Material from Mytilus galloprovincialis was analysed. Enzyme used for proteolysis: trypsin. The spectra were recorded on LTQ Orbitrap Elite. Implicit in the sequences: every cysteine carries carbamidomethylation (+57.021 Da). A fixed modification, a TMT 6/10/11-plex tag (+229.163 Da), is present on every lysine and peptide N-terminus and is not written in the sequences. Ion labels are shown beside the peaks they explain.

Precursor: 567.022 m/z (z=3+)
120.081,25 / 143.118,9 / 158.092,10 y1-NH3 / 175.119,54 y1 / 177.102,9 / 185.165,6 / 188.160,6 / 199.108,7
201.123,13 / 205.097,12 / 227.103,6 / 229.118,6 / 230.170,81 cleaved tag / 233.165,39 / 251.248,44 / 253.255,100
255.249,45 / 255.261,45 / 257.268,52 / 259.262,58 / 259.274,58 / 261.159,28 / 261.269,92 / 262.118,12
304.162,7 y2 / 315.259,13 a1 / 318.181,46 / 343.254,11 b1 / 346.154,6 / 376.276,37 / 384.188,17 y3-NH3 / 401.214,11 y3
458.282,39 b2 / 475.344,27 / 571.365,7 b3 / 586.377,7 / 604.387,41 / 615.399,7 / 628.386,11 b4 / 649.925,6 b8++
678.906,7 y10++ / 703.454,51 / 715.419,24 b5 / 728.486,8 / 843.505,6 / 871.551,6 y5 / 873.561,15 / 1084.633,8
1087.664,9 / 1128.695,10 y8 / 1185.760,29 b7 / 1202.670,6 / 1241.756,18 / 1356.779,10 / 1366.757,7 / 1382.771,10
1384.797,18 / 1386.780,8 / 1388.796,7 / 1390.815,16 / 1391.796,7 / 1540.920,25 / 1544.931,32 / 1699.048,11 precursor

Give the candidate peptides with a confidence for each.
IDIGSIKLPER
Assignment confidence: almost certain

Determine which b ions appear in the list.
b1, b2, b3, b4, b5, b7 and b8.

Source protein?
Large ribosomal subunit protein eL6 (MGAL_10B089532, A0A8B6EI40), residues 126 to 136; the same sequence is also encoded elsewhere (other genes: 1).